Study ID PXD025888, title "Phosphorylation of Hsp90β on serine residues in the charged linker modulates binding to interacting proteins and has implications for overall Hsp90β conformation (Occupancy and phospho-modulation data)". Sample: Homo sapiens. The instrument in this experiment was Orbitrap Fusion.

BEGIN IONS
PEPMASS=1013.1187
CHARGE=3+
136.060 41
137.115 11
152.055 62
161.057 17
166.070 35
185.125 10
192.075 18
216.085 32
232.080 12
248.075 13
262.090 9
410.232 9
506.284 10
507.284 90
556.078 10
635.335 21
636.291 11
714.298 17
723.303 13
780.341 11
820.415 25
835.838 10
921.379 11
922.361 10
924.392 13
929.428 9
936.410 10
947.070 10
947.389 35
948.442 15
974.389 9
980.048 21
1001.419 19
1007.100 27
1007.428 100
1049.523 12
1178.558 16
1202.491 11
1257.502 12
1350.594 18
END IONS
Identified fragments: 185.125 = y1 +R[+10.0083], 410.232 = y3 +PQ, 507.284 = y4 +P, 635.335 = y5 +Q, 820.415 = y7 +GQ, 1049.523 = y9 +TQ, 1178.558 = y10 +E, 1350.594 = y12 +GD, 929.428 = y16²⁺, 636.291 = b5, 723.303 = b12²⁺, 780.341 = b13²⁺ +N, 714.298 = b12-H2O²⁺, 835.838 = b14-NH3²⁺, 921.379 = b16-H2O²⁺, 1257.502 = b22-NH3²⁺, 1007.100 = prec-H2O³⁺, 1007.428 = prec-NH3³⁺
Possible identities: {"QPR[+10.0083]EDGNEEDK[+8.0142]ENQGDETQGQQPPQR[+10.0083]": "secure, 99%"}
Monoisotopic mass: 3036.3400 Da
Share of listed intensity explained: 50%
Order not fixed by the main ion series: Q1-D5, G6-D10, K11-E12, G15-D16, T18-Q19, G20-Q21, P24-Q25